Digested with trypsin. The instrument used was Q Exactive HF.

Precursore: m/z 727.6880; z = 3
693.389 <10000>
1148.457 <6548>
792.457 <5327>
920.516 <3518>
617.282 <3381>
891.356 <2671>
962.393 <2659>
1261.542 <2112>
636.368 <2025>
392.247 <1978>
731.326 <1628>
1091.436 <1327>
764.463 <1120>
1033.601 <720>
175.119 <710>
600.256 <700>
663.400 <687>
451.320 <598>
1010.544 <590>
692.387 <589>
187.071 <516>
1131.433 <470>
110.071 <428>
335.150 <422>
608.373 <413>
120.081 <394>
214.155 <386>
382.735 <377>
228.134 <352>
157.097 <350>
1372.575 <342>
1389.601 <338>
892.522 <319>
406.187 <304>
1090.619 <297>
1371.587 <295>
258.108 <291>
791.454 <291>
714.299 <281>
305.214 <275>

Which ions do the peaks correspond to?
| m/z | ion |
|---|---|
| 175.119 | y1 |
| 335.150 | y2 |
| 406.187 | y3 |
| 617.282 | y5 |
| 731.326 | y6 |
| 891.356 | y7 |
| 962.393 | y8 |
| 1091.436 | y9 |
| 1148.457 | y10 |
| 1261.542 | y11 |
| 1389.601 | y12 |
| 392.247 | b1 |
| 636.368 | b3 |
| 693.389 | b4 |
| 792.457 | b5 |
| 920.516 | b6 |
| 1033.601 | b7 |
| 1090.619 | b8 |
| 600.256 | y5-NH3 |
| 714.299 | y6-NH3 |
| 1131.433 | y10-NH3 |
| 1371.587 | y12-H2O |
| 1372.575 | y12-NH3 |
| 608.373 | a3 |
| 764.463 | a5 |
| 892.522 | a6 |
| 157.097 | int(GV) |
| 187.071 | int(GE) |
| 228.134 | int(VQ) |
| 258.108 | int(GEA) |
| 120.081 | Imm-F |
| 305.214 | intact tag |

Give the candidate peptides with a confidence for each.
[+304.2071]-SPFGVQIGEAC[+57.0215]NPNAC[+57.0215]R
Confidence: 0.99